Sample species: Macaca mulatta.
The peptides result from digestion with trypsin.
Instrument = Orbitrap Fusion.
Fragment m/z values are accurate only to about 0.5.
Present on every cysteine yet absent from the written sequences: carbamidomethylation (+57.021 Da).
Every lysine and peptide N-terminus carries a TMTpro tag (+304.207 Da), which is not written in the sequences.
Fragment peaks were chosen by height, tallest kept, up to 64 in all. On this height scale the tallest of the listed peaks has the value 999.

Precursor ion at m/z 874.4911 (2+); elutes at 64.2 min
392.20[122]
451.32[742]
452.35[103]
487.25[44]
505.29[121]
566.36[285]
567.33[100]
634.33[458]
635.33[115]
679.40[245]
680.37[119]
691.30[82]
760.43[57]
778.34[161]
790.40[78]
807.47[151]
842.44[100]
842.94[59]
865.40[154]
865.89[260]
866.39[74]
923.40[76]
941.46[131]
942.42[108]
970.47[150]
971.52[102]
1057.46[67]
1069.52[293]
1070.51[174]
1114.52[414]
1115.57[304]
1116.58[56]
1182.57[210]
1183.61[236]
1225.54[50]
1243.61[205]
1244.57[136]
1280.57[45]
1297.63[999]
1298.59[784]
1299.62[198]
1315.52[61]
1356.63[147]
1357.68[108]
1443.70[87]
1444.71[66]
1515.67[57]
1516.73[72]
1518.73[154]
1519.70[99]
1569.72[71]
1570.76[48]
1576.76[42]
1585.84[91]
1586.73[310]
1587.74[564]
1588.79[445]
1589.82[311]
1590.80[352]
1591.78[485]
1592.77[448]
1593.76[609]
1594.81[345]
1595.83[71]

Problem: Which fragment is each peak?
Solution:
- b9, 1297.63
- b9 isotope, 1298.59
- y1, 451.32
- b3, 634.33
- y7, 1114.52
- y7 isotope, 1115.57
- b7, 1069.52
- y2, 566.36
- y3, 679.40
- b8, 1182.57
- y8, 1243.61
- b7 isotope, 1070.51
- b5, 778.34
- precursor-H2O^2+, 865.40
- y4, 807.47
- y5, 970.47
- y9, 1356.63
- y8 isotope, 1244.57
- b6, 941.46
- b1, 392.20
- b2, 505.29
- y3 isotope, 680.37
- b3 isotope, 635.33
- y9 isotope, 1357.68
- y1 isotope, 452.35
- y5 isotope, 971.52
- y2 isotope, 567.33
- b4, 691.30
- y4-NH3, 790.40
- b6-H2O, 923.40
- y6, 1057.46
- b5-H2O, 760.43
- y8-H2O, 1225.54
- b9-NH3, 1280.57
- b2-H2O, 487.25

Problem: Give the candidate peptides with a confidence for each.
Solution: SIEGSYQLDK - firm, 99%